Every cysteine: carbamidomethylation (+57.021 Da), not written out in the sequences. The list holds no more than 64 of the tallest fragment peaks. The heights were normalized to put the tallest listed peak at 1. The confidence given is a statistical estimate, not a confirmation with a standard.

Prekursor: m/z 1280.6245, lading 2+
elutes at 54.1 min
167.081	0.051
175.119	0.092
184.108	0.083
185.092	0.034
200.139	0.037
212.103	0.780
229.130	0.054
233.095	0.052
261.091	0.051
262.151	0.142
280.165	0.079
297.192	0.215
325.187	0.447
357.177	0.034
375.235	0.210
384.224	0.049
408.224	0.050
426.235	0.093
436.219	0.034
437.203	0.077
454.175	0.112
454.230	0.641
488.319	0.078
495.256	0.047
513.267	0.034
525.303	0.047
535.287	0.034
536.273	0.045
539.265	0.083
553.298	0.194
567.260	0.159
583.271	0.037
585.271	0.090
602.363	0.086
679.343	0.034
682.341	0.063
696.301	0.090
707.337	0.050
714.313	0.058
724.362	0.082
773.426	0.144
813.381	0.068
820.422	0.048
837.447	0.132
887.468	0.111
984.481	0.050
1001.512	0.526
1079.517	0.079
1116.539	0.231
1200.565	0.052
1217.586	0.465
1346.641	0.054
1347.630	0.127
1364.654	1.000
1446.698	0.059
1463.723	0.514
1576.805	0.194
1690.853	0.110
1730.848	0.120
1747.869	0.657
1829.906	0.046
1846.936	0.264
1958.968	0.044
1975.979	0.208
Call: EMPNIEVGNLVFTDNNGNNILSR
Probability correct: 99%
Calculated monoisotopic mass: 2559.2388 Da | Error: -1.7 ppm | Bonds covered: 18 of 22 | Observed mass: 2559.234 Da
Annotated peaks: 175.119 is y1 | 184.108 is PN-CO internal | 212.103 is PN internal | 233.095 is a2 | 261.091 is b2 | 262.151 is y2 | 325.187 is PNI internal | 357.177 is NIE internal | 375.235 is y3 | 384.224 is VGNL internal | 454.175 is b4-H2O | 454.230 is PNIE internal | 488.319 is y4 | 553.298 is PNIEV internal | 567.260 is b5-H2O | 585.271 is b5 | 602.363 is y5 | 696.301 is b6-H2O | 714.313 is b6 | 773.426 is y7 | 813.381 is b7 | 887.468 is y8 | 984.481 is y9-NH3 | 1001.512 is y9 | 1079.517 is b10-H2O | 1116.539 is y10 | 1200.565 is y11-NH3 | 1217.586 is y11 | 1346.641 is y12-H2O | 1347.630 is y12-NH3 | 1364.654 is y12 | 1446.698 is y13-NH3 | 1463.723 is y13 | 1576.805 is y14 | 1690.853 is y15 | 1730.848 is y16-NH3 | 1747.869 is y16 | 1829.906 is y17-NH3 | 1846.936 is y17 | 1958.968 is y18-NH3 | 1975.979 is y18

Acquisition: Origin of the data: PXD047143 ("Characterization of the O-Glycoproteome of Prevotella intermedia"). Derived from Prevotella intermedia ATCC 25611 = DSM 20706. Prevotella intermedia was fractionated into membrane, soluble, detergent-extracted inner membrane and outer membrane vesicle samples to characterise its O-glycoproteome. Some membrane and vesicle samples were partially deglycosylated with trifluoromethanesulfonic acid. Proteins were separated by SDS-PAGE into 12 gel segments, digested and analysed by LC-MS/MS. Experimental condition: strain: ATCC 25611. Digestion of the proteins employed trypsin. The instrument was Orbitrap Fusion Lumos.